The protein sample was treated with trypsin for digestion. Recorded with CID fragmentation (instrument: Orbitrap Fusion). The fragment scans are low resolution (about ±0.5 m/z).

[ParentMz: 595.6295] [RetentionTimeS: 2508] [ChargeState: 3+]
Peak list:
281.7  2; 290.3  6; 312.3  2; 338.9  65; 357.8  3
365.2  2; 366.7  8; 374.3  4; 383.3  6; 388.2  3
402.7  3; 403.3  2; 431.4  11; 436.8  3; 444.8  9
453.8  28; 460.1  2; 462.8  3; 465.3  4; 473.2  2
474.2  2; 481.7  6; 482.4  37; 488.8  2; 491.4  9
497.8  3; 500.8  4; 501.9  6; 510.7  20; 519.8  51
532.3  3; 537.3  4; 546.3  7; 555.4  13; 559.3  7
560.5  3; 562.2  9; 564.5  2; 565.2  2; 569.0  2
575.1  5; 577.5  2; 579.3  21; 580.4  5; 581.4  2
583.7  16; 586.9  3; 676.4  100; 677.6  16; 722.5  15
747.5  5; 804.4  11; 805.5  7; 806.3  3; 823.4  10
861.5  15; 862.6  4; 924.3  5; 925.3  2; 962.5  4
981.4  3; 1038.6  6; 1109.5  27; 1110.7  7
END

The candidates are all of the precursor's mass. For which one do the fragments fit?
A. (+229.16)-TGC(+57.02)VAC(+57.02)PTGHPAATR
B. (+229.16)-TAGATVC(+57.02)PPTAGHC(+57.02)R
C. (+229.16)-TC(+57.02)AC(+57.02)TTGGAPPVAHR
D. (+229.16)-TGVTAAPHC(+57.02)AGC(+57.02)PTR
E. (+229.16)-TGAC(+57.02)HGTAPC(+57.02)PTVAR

Choose C, (+229.16)-TC(+57.02)AC(+57.02)TTGGAPPVAHR.

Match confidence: 99%
Peak annotations: 383.3: y3; 482.4: y4; 579.3: y5; 290.3: y5^2+; 676.4: y6; 338.9: y6^2+; 747.5: y7; 374.3: y7^2+; 804.4: y8; 402.7: y8^2+; 861.5: y9; 431.4: y9^2+; 962.5: y10; 532.3: y11^2+; 562.2: b3; 722.5: b4; 823.4: b5; 924.3: b6; 981.4: b7; 1038.6: b8; 519.8: b8^2+; 1109.5: b9; 555.4: b9^2+; 465.3: y4-17; 510.7: b8-18^2+; 546.3: b9-18^2+; 491.4: b2 or b7^2+; 580.4: y5 M+1; 805.5: y8 M+1; 862.6: y9 M+1; 925.3: b6 M+1